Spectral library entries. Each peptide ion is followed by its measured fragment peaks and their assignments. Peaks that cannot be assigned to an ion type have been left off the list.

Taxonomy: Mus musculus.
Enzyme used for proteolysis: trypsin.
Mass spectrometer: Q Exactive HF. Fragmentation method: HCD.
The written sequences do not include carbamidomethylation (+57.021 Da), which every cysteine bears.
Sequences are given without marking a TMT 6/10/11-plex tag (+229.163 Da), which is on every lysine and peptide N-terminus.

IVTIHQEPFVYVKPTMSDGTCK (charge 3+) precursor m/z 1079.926
[120.081,0.034] [imm. F];
[217.134,0.049] [int PF-CO];
[230.170,1.000] [intact tag];
[245.128,0.099] [int PF];
[251.150,0.027] [int IH];
[258.109,0.046] [int QE];
[266.125,0.091] [int HQ];
[315.259,0.157] [a1];
[343.254,0.310] [b1];
[344.197,0.073] [int PFV];
[352.198,0.042] [int TIH];
[376.275,0.109] [y1];
[377.156,0.058] [int HQE-H2O];
[379.209,0.028] [int IHQ];
[395.167,0.064] [int HQE];
[414.328,0.043] [a2];
[442.322,0.264] [b2];
[457.335,0.025] [int VK];
[461.290,0.023] [b6++];
[480.256,0.024] [int TIHQ];
[507.260,0.036] [int PFVY];
[515.375,0.031] [a3];
[525.360,0.114] [b3-H2O];
[525.811,0.040] [b7++];
[536.306,0.090] [y2];
[543.370,0.456] [b3];
[620.396,0.039] [int YVK];
[628.460,0.072] [a4];
[637.354,0.032] [y3];
[638.445,0.105] [b4-H2O];
[656.455,0.276] [b4];
[694.376,0.292] [y4];
[765.518,0.038] [a5];
[793.514,0.145] [b5];
[809.403,0.037] [y5];
[896.434,0.064] [y6];
[921.572,0.091] [b6];
[963.587,0.073] [int PFVYVK];
[1027.475,0.033] [y7];
[1050.615,0.123] [b7];
[1128.522,0.024] [y8];
[1207.566,0.029] [y9-H2O];
[1225.576,0.247] [y9];
[1582.837,0.035] [y10];
[1583.835,0.038] [y10 M+1]
Confidence: 0.99

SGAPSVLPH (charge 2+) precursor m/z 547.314
[138.066,0.012] [y1-H2O];
[156.077,1.000] [y1];
[167.082,0.021] [int PS-H2O];
[183.149,0.018] [int LP-CO];
[185.092,0.015] [int PS];
[211.144,0.014] [int LP];
[230.170,0.243] [intact tag];
[235.119,0.742] [y2-H2O];
[253.129,0.442] [y2];
[266.150,0.012] [int PSV-H2O];
[284.160,0.020] [int PSV];
[289.207,0.028] [a1];
[317.202,0.056] [b1];
[346.229,0.013] [a2];
[374.223,0.118] [b2];
[417.265,0.198] [a3];
[445.261,0.492] [b3];
[542.314,0.045] [b4];
[601.351,0.185] [a5];
[611.336,0.185] [b5-H2O];
[629.346,0.659] [b5];
[700.420,0.382] [a6];
[710.404,0.065] [b6-H2O];
[728.414,0.261] [b6];
[813.503,0.033] [a7];
[841.499,0.053] [b7]
Confidence: 0.99

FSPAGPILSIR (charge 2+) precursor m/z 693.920
[155.081,0.041] [int GP];
[158.092,0.105] [y1-NH3];
[173.129,0.131] [int LS-CO];
[175.119,0.517] [y1];
[183.149,0.172] [int PI-CO];
[201.123,0.043] [int LS];
[211.144,0.096] [int PI];
[226.119,0.073] [int PAG];
[230.170,1.000] [intact tag];
[268.165,0.083] [int GPI];
[271.176,0.071] [y2-NH3];
[288.203,0.079] [y2];
[313.150,0.039] [int SPAG];
[324.228,0.044] [int PIL];
[349.243,0.296] [a1];
[358.208,0.034] [y3-NH3];
[375.235,0.088] [y3];
[377.238,0.312] [b1];
[436.255,0.103] [int PAGPI];
[436.276,0.150] [a2];
[446.260,0.055] [b2-H2O];
[464.270,0.329] [b2];
[471.292,0.048] [y4-NH3];
[488.319,0.047] [y4];
[549.339,0.084] [int PAGPIL];
[604.365,0.066] [a4];
[632.360,0.134] [b4];
[689.382,0.677] [b5];
[698.455,0.049] [y6];
[738.450,0.044] [y7-NH3];
[755.477,0.101] [y7];
[786.434,0.039] [b6];
[826.515,0.050] [y8];
[871.524,0.150] [a7];
[899.519,0.149] [b7];
[906.539,0.052] [y9-NH3];
[923.567,0.317] [y9];
[1010.599,0.255] [y10];
[1081.622,0.047] [b9-H2O]
Confidence: 0.99